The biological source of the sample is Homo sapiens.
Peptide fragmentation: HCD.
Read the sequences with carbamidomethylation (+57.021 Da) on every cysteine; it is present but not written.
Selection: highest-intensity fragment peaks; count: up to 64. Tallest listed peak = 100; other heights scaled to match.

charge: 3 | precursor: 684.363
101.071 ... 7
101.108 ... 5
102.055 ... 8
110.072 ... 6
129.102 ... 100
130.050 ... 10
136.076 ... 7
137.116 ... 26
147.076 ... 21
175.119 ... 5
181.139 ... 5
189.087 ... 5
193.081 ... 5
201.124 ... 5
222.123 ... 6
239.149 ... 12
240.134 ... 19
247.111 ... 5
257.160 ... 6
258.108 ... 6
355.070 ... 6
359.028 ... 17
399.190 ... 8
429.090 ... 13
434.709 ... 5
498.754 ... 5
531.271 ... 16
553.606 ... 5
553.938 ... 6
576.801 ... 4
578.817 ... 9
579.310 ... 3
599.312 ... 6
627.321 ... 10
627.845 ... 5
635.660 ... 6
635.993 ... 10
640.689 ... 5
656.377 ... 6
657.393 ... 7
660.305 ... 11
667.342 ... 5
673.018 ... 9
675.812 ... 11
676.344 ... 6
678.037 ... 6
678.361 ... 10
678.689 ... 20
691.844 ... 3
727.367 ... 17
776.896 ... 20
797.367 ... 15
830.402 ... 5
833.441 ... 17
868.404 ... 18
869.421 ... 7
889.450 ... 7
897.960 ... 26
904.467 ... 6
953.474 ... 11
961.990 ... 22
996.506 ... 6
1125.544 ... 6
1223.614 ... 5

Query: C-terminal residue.
Residue: methionine (M).

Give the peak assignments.
y16++ 897.960
y17++ 961.990
p-NH3+++ 678.689
y14++ 776.896
b2-NH3+ 240.134
y8+ 868.404
y13++ 727.367
y15++ 833.441
y5+ 531.271
y7+ 797.367
b2-H2O+ 239.149
y6+ 660.305
y17-NH3++ 953.474
p-H2O+++ 678.361
y11++ 627.321
immonium E 102.055
y7++ 399.190
immonium Q 101.071
y16-NH3++ 889.450
b2+ 257.160
y10+ 1125.544
int. QE 258.108
immonium H 110.072
y9+ 996.506
y9++ 498.754
y2+ 247.111
a1+ 101.108
y8++ 434.709
y12++ 691.844

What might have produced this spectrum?
1. KQEIVAEKEKAHEGARPM, firm

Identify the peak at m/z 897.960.
m/z 897.960 is due to y16++, that is, the last 16 residues (EIVAEKEKAHEGARPM), charge 2+.

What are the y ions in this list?
y2, y5, y6, y7, y8, y9, y10, y11, y12, y13, y14, y15, y16 and y17.